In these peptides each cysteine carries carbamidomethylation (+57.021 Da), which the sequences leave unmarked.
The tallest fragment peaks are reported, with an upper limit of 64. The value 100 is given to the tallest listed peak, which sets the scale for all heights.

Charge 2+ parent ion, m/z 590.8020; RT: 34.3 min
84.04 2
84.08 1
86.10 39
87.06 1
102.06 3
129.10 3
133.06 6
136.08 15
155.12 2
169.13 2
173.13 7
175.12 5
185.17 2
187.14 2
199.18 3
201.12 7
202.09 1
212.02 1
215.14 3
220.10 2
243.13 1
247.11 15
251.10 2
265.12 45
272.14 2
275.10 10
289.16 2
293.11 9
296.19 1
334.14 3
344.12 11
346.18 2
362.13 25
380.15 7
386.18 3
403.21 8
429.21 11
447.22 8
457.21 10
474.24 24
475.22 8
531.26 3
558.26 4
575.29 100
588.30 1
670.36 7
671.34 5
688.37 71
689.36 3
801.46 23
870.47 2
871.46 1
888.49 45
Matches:
1. EYSLLTANNR: 99%
Chemical formula: C50H81N15O18; Share of listed intensity explained: 84%; Backbone bonds with an ion: 8 of 9; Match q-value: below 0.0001; Protein match: SET domain-containing protein (SMACR_08107, A0A8S8ZB36); Protein positions: 175-184; Neutral mass: 1179.589 Da; Order not fixed by the main ion series: E1-Y2
Matched peaks: 84.04 (immonium E-H2O), 86.10 (immonium L/I), 87.06 (immonium N), 102.06 (a1), 136.08 (immonium Y), 173.13 (int(SL-CO)), 175.12 (y1), 187.14 (int(LT-CO)), 201.12 (int(SL)), 215.14 (int(LT)), 251.10 (int(YS)), 265.12 (a2), 272.14 (y2-NH3), 275.10 (b2-H2O), 289.16 (y2), 293.11 (b2), 362.13 (b3-H2O), 380.15 (b3), 386.18 (y3-NH3), 403.21 (y3), 474.24 (y4), 475.22 (b4-H2O), 558.26 (y5-NH3), 575.29 (y5), 588.30 (b5-H2O), 670.36 (y6-H2O), 671.34 (y6-NH3), 688.37 (y6), 801.46 (y7), 870.47 (y8-H2O), 871.46 (y8-NH3), 888.49 (y8)

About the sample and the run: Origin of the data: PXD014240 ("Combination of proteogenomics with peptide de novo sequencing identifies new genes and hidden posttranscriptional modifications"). Sample from Sordaria macrospora. Protein digestion was performed with trypsin.